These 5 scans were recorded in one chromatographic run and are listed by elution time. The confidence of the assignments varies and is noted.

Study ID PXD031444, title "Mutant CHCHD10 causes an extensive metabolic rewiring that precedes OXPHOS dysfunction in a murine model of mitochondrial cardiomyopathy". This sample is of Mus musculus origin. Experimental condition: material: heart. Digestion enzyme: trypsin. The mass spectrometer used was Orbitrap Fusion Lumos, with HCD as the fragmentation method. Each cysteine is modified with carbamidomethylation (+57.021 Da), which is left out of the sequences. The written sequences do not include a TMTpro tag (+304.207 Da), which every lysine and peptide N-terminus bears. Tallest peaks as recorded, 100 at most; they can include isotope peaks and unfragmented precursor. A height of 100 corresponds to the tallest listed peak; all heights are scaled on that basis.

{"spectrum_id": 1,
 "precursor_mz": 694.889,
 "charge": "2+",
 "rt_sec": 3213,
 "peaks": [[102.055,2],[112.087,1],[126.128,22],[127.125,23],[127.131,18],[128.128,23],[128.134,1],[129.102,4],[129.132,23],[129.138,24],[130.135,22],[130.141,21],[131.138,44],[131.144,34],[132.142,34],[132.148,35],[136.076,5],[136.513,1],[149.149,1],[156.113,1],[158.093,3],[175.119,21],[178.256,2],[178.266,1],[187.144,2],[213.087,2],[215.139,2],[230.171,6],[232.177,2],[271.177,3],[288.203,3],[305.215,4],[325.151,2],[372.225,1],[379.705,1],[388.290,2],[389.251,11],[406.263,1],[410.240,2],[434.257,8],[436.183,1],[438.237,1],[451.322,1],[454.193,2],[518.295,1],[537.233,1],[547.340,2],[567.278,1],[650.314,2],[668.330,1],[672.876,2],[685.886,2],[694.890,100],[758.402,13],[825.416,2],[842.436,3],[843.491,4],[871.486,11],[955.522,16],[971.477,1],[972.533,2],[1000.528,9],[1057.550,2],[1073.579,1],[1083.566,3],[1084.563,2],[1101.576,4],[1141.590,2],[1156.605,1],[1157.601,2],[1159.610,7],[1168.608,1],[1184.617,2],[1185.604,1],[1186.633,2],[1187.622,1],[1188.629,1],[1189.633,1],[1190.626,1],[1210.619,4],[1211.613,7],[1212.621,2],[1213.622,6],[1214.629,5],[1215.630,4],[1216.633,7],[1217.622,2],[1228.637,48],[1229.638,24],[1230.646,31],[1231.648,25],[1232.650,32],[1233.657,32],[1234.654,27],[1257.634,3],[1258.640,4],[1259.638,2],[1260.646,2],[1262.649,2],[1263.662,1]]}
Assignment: EID(-18.01)GGLETLR [0.85]
Modified residues: dehydration on D3
Assignments: 102.06: Imm-E | 112.09: Imm-R-NH3 | 126.13: reporter | 127.13: reporter | 127.13: reporter | 128.13: reporter | 128.13: reporter | 129.13: reporter | 129.14: reporter | 130.14: reporter | 130.14: reporter | 131.14: reporter | 131.14: reporter | 132.14: reporter | 132.15: reporter | 158.09: y1-NH3 | 175.12: y1 | 271.18: y2-NH3 | 288.20: y2 | 305.22: whole tag | 325.15: int. ID(-18.01)GG | 372.23: y3-NH3 | 389.25: y3 | 406.26: a1 | 434.26: b1 | 518.30: y4 | 547.34: b2 | 685.89: parent-H2O 2+ | 694.89: parent 2+ | 758.40: b5 | 825.42: y8-NH3 | 842.44: y8 | 843.49: a6 | 871.49: b6 | 955.52: y9 | 972.53: a7 | 1000.53: b7 | 1073.58: a8 | 1083.57: b8-H2O | 1084.56: b8-H2O M+1 | 1101.58: b8

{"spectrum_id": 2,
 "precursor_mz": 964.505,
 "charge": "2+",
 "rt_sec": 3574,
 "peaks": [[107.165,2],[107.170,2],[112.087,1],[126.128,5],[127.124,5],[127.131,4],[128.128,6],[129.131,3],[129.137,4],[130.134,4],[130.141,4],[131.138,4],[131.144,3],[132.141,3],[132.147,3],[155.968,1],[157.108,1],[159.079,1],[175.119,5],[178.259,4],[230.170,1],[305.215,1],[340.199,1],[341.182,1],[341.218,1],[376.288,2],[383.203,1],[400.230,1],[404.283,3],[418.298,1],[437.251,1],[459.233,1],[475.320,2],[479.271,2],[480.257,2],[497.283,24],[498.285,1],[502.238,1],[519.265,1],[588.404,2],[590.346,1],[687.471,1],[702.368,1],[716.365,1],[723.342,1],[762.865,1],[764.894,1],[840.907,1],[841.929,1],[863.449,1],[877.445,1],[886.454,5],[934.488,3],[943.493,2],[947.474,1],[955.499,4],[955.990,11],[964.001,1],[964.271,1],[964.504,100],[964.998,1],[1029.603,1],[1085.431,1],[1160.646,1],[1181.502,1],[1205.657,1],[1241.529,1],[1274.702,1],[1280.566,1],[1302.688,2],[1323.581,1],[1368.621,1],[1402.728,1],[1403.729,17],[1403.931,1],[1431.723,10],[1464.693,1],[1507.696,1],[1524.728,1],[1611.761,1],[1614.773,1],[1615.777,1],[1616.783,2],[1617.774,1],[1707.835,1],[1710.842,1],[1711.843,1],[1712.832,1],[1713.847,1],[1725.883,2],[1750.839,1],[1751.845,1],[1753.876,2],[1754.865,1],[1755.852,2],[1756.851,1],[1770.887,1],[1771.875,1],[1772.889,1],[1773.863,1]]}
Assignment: not identified

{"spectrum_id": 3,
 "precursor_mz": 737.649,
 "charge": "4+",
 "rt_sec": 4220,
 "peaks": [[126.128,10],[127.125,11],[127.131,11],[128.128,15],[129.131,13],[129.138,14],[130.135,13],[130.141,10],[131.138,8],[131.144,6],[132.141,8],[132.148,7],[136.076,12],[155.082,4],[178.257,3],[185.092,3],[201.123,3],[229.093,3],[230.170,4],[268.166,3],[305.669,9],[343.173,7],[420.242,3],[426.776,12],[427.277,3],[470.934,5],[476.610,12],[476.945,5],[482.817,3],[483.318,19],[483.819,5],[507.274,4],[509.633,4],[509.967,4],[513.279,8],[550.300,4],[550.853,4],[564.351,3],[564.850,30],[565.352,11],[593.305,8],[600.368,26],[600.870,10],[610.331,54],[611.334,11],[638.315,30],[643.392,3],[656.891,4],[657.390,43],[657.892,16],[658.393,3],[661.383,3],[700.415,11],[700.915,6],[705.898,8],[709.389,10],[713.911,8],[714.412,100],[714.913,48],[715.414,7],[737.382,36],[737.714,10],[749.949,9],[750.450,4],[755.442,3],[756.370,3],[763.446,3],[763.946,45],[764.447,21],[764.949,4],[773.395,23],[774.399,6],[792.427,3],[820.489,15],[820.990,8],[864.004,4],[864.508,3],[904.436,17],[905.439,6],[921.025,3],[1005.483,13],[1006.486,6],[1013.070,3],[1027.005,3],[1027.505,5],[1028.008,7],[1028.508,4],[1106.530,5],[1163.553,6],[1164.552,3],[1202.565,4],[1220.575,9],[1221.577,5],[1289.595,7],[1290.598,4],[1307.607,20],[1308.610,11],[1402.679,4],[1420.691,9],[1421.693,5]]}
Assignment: no reliable match

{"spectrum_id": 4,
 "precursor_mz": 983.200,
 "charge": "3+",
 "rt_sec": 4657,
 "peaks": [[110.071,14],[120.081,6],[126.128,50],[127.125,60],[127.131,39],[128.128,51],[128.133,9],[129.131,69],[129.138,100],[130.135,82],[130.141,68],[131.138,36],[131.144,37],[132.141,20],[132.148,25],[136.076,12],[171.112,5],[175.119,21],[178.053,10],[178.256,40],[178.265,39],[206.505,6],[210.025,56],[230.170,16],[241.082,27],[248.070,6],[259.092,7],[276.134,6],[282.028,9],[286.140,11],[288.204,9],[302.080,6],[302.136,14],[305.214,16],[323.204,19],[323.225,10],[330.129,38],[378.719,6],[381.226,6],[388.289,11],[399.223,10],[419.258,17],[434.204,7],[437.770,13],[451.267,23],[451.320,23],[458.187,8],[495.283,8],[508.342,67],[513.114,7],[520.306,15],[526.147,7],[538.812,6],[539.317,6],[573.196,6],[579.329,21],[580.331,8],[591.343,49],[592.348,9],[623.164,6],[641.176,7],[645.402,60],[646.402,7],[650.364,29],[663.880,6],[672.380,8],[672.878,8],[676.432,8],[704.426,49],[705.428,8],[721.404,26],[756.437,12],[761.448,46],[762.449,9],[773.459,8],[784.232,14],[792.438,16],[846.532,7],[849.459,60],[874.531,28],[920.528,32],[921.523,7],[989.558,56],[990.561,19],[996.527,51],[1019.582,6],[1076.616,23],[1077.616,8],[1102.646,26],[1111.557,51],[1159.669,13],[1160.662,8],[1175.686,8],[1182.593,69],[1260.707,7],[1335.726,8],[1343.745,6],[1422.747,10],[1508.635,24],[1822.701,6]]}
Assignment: NTAIGIDLGTTYSCVGVFQHGK selected as M+1 [0.99]
Modified residues: only the fixed ones
Assignments: 110.07: Imm-H | 120.08: Imm-F | 126.13: reporter | 127.13: reporter | 127.13: reporter | 128.13: reporter | 128.13: reporter | 129.13: reporter | 129.14: reporter | 130.14: reporter | 130.14: reporter | 131.14: reporter | 131.14: reporter | 132.14: reporter | 132.15: reporter | 136.08: Imm-Y | 171.11: int. IG | 248.07: int. SC | 276.13: int. FQ | 286.14: int. GID | 305.21: whole tag | 323.20: y3 2+ | 378.72: y4-NH3 2+ | 399.22: int. IGID | 419.26: b1 | 451.32: y1 | 508.34: y2 | 520.31: b2 | 538.81: y7 2+ | 539.32: y7 2+ M+1 | 591.34: b3 | 592.35: b3 M+1 | 645.40: y3 | 646.40: y3 M+1 | 676.43: a4 | 704.43: b4 | 705.43: b4 M+1 | 756.44: y4-NH3 | 761.45: b5 | 762.45: b5 M+1 | 773.46: y4 | 846.53: a6 | 874.53: b6 | 920.53: y5 | 989.56: b7 | 990.56: b7 M+1 | 1076.62: y7 | 1077.62: y7 M+1 | 1102.65: b8 | 1159.67: b9 | 1175.69: y8 | 1260.71: b10 | 1335.73: y9 | 1343.75: b11-H2O | 1422.75: y10

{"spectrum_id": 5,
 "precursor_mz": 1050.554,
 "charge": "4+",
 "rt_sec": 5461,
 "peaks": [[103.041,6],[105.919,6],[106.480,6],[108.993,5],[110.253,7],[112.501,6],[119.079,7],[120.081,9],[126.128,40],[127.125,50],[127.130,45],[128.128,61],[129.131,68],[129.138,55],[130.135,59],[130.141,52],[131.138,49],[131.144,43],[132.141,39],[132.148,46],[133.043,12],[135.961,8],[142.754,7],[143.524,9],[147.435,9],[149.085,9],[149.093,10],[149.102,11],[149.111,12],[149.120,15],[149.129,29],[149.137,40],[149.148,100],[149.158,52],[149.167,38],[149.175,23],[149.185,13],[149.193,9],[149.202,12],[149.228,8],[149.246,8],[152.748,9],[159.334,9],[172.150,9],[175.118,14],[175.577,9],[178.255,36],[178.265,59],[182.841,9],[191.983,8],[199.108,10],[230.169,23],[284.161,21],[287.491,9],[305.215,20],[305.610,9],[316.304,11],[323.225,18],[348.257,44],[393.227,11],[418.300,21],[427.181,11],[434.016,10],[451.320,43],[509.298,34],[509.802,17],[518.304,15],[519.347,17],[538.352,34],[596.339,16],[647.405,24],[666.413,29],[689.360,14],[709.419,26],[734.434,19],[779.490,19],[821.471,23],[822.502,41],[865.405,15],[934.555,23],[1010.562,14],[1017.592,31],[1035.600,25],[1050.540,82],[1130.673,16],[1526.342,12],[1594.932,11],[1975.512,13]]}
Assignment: ITQSSLTICFPEYTGANKYDEAASYIQSK selected as M+1 [0.85]
Modified residues: only the fixed ones
Assignments: 120.08: Imm-F | 126.13: reporter | 127.13: reporter | 127.13: reporter | 128.13: reporter | 129.13: reporter | 129.14: reporter | 130.14: reporter | 130.14: reporter | 131.14: reporter | 131.14: reporter | 132.14: reporter | 132.15: reporter | 133.04: Imm-C(cam) | 305.22: whole tag | 418.30: b1 | 451.32: y1 | 519.35: b2 | 538.35: y2 | 647.41: b3 | 666.41: y3 | 734.43: b4 | 779.49: y4 | 821.47: b5 | 934.56: b6 | 1017.59: b7-H2O | 1035.60: b7 | 1130.67: b8-H2O